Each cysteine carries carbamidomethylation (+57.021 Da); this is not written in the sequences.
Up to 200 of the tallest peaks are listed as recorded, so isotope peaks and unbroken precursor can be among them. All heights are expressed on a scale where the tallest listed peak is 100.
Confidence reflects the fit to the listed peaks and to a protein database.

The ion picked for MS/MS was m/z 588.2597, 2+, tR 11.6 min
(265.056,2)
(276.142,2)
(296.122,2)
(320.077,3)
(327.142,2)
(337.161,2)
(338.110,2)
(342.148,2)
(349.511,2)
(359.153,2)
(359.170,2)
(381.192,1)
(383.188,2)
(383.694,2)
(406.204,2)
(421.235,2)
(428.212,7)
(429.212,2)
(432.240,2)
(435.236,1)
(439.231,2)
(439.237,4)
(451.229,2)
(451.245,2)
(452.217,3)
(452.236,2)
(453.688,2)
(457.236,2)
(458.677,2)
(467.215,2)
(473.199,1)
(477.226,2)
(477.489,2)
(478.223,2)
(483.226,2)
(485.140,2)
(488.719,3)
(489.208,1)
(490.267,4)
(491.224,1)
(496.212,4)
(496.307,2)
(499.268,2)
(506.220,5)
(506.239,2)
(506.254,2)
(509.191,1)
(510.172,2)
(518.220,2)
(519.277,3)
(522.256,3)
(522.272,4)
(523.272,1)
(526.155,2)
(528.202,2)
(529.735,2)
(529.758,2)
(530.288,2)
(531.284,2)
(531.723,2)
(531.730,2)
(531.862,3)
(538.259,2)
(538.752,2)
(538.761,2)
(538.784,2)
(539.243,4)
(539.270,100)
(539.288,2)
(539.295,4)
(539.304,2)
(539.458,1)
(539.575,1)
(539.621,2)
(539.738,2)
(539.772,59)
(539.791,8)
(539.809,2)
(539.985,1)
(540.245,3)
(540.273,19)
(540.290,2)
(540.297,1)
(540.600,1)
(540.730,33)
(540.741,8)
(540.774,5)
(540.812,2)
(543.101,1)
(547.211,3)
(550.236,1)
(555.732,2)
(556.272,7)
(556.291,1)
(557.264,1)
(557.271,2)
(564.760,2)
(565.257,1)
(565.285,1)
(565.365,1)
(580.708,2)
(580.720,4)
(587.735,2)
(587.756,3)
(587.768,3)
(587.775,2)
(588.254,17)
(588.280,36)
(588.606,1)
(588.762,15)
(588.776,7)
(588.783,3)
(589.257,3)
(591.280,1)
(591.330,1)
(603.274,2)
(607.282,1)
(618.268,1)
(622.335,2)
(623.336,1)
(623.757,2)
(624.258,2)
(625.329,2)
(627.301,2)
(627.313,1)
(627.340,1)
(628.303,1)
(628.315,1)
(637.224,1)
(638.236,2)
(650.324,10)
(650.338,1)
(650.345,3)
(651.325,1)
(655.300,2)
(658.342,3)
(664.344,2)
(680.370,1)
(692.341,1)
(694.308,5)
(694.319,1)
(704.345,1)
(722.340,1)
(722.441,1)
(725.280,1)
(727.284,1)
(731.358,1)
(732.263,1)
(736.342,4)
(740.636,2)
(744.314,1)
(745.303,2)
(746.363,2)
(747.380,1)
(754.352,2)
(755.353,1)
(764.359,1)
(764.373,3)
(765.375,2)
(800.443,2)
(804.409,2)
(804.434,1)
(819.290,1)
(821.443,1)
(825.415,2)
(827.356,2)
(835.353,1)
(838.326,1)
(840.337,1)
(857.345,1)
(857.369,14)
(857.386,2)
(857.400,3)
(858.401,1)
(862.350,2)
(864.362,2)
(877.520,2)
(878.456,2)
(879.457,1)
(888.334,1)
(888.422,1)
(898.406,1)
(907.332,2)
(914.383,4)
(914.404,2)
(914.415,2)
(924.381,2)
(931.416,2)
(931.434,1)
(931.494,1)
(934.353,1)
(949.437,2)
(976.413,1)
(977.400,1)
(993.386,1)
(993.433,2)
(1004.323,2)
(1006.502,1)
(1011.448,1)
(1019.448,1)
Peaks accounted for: 725.280 y(6), 862.350 y(7) +H, 451.229 b(4), 522.272 b(5) +A, 650.324 b(6) +Q, 747.380 b(7) +P, 914.383 b(8) +S[Phospho], 428.212 y(4)-H3PO4, 556.272 y(5)-H3PO4, 637.224 y(5)-NH3, 627.301 y(6)-H3PO4, 764.373 y(7)-H3PO4, 439.231 y(8)-H3PO4++, 1006.502 y(9)-H3PO4, 931.416 b(9)-H3PO4, 622.335 a(6), 539.270 precursor-H3PO4++, 337.161 internal HAQ, 429.212 y(4)-H3PO4 iso1, 523.272 b(5) iso1, 557.271 y(5)-H3PO4 iso1, 623.336 a(6) iso1, 628.303 y(6)-H3PO4 iso1, 651.325 b(6) iso1, 765.375 y(7)-H3PO4 iso1
Likeliest peptide: AEIHAQPS[Phospho]DK
Confidence: 99%
PTMs: phosphorylation on S8 | Molecular formula: C46H75N14O20P | Monoisotopic mass: 1174.5020 Da | Mass error: +2.4 ppm | Backbone bonds with an ion: 6 of 9 | Measured neutral mass: 1174.505 Da

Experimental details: The sample was prepared from Homo sapiens. Experimental condition: strain: HEK293T; material: cell lysate; extract: TiO2 phosphopeptide enrichment. Proteolysis was carried out with trypsin.